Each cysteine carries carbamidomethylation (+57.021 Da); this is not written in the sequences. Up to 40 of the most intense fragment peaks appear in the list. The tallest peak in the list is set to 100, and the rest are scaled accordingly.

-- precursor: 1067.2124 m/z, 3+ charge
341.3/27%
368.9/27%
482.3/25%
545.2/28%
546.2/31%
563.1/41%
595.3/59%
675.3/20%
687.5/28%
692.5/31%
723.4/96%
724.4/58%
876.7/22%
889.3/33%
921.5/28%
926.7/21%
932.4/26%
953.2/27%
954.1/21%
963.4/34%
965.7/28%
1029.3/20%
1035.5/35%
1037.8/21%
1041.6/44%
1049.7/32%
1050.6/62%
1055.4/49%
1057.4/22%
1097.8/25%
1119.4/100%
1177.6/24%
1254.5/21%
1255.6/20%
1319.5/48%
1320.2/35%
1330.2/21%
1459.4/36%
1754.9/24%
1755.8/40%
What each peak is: 482.3 is b8++, 545.2 is b4-H2O, 546.2 is b4-NH3 or y9++, 563.1 is b4, 675.3 is b5-NH3, 692.5 is b5, 723.4 is y12++, 963.4 is b8, 1050.6 is b9, 1055.4 is b18++, 1119.4 is y19++, 1254.5 is y22++, 1319.5 is y23++, 1754.9 is b15
Peptide matches:
#1 QRYDEGVDSYLTVLDAQRELFAAQQQR (90%)
Monoisotopic mass: 3198.5694 Da
Precursor error: +14.4 ppm
Matched intensity: 44%
Order not shown by the fragments: Q1-D4, G6-D8, Y10-D15, A16-R18, E19-R27

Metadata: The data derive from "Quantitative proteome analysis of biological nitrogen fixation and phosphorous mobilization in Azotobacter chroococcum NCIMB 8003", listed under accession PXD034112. Sample conditions: organism: Azotobacter chroococcum; strain: NCIMB 8003; material: cells. The digestion used trypsin. Mass spectrometer Orbitrap Fusion, fragmentation CID. MS2 resolution: low (0.5 m/z tolerance).